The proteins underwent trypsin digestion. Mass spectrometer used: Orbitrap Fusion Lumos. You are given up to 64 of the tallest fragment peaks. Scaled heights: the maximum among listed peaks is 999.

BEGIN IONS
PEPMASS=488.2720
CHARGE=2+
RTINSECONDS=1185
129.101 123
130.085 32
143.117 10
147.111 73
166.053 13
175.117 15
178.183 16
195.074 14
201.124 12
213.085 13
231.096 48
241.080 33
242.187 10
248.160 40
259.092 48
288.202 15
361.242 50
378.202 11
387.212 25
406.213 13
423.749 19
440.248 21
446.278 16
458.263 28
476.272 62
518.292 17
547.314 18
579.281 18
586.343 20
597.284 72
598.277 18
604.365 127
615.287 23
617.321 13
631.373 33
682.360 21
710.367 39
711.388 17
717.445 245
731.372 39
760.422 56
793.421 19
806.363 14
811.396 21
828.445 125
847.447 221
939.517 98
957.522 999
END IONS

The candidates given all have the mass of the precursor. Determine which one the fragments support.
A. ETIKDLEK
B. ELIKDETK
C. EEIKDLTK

Which one? C, EEIKDLTK. Matched fragment ions of the b and y series: 3 for A, 3 for B and 9 for C.

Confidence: near certain
Peak labels: y6 = 717.445, y5 = 604.365, y1-18 = 129.101, y1 = 147.111, b5-18 = 597.284, y4 = 476.272, y3 = 361.242, a2 = 231.096, b2 = 259.092, y2 = 248.160, b6-18 = 710.367, b2-18 = 241.080, y1-17 = 130.085, y4-18 = 458.263, b5 = 615.287, y7^2 = 423.749, b5-17 = 598.277, b7-18^2 = 406.213